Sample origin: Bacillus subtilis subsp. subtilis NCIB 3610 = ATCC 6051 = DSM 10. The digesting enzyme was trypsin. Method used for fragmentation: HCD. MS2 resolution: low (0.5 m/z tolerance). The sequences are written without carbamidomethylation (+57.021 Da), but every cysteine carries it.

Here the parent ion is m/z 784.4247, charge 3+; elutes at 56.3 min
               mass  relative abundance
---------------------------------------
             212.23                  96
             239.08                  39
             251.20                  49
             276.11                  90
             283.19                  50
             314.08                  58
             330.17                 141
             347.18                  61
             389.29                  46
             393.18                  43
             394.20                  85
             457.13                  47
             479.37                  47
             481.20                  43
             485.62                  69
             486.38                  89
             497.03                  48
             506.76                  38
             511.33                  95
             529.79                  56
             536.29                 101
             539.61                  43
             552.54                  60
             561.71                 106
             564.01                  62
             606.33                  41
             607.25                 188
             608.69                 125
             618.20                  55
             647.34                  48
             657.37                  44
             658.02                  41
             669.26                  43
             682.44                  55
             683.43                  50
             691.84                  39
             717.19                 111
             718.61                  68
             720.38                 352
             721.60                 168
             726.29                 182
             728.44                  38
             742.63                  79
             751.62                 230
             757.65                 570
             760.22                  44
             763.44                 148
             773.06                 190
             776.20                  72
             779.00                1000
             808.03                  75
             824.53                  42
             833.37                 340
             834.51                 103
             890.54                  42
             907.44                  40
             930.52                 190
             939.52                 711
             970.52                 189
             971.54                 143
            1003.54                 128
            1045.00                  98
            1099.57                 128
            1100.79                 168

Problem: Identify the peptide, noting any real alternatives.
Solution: QAM(+15.99)KPDTIHTLEHLLAFTIR
Confidence: 0.99
Other possibilities: none in contention

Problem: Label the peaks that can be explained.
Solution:
mz,ion
389.29,y3
536.29,y4
607.25,y5
720.38,y6
833.37,y7
970.52,y8
1099.57,y9
657.37,y11²⁺
890.54,y15²⁺
1003.54,y17²⁺
347.18,b3
457.13,b4-H2O
561.71,b10-NH3²⁺ or b10-H2O²⁺
726.29,y12²⁺ or b19³⁺
834.51,y7 isotope
971.54,y8 isotope

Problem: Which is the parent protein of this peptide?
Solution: S-ribosylhomocysteine lyase (luxS, O34667), residues 46 to 65.

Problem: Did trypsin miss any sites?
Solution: No.